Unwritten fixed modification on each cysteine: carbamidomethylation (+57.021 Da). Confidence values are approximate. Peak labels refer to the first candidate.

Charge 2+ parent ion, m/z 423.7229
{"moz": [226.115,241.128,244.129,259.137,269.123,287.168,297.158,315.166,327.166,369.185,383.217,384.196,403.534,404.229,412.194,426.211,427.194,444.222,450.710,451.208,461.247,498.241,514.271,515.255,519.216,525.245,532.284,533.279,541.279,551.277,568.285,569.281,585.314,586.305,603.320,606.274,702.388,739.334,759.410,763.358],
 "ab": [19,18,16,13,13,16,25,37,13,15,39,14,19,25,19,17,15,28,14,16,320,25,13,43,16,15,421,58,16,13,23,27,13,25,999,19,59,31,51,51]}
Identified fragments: 226.115 [b3-H2O], 244.129 [b3], 259.137 [y2-NH3], 297.158 [b4-H2O], 315.166 [b4], 404.229 [y3], 444.222 [y4-NH3], 461.247 [y4], 514.271 [y5-H2O], 515.255 [y5-NH3], 532.284 [y5], 585.314 [y6-H2O], 603.320 [y6], 702.388 [y7], 759.410 [y8]
Top hit: SGVAAGQTR
Assignment confidence: 0.99
PTMs: none; Molecular formula: C33H59N13O13; Calculated monoisotopic mass: 845.4355 Da; Precursor mass error: -5.1 ppm; Explained intensity: 79%; Bonds covered: 6 of 8; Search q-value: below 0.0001; Precursor neutral mass: 845.431 Da

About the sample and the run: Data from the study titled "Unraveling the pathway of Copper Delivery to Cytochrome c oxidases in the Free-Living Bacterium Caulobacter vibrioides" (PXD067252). Taxonomy: Caulobacter vibrioides NA1000. Sample conditions: strain: NA1000; material: whole cells. Digestion: trypsin. For these measurements the instrument was timsTOF Pro.